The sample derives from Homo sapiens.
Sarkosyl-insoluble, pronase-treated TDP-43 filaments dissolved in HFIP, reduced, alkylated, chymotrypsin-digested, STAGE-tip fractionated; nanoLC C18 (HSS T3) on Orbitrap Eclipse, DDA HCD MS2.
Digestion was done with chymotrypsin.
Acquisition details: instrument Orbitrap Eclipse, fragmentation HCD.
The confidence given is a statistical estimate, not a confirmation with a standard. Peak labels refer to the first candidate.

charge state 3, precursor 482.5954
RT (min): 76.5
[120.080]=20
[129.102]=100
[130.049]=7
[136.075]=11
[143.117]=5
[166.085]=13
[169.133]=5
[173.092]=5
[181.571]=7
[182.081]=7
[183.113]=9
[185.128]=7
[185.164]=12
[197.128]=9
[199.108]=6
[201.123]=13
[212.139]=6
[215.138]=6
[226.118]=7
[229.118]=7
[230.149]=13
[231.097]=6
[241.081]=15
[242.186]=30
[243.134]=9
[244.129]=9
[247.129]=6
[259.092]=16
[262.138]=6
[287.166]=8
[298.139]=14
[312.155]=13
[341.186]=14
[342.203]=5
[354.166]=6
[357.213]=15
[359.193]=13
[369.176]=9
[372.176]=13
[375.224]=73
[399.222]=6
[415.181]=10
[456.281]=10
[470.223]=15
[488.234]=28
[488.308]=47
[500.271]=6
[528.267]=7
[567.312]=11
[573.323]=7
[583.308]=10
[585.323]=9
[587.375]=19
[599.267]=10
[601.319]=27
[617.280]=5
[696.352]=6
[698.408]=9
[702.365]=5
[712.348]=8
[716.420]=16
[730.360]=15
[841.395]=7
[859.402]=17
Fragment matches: 247.129 is y2 +DI, 375.224 is y3 +K, 488.308 is y4 +I, 587.375 is y5 +V, 716.420 is y6 +E, 230.149 is b2 +TK, 359.193 is b3 +E, 488.234 is b4 +E, 601.319 is b5 +L, 730.360 is b6 +E, 859.402 is b7 +E, 229.118 is y2-H2O, 357.213 is y3-H2O, 698.408 is y6-H2O, 212.139 is b2-H2O, 341.186 is b3-H2O, 470.223 is b4-H2O, 583.308 is b5-H2O, 712.348 is b6-H2O, 841.395 is b7-H2O, 573.323 is a5, 702.365 is a6, 215.138 is internal EL-CO, 231.097 is internal EE-CO, 241.081 is internal EE-H2O, 242.186 is internal IK, 243.134 is internal EL, 244.129 is internal KD, 259.092 is internal EE, 342.203 is internal EVI, 354.166 is internal EEL-H2O, 372.176 is internal EEL, 456.281 is internal VIKD, 500.271 is internal KEEL
Leading candidate: TKEELEEVIKDI
Estimated confidence: very strong, 99%
Next best: nothing close
Modifications: none; Monoisotopic mass: 1444.7661 Da; Precursor mass error: -1.2 ppm; Matched intensity: 59%; Bonds covered: 9 of 11; Protein: Proteasome subunit alpha type-5 (PSMA5, P28066); Protein positions: 230-241; Neutral mass: 1444.764 Da; Order taken from the database: T1-K2, D11-I12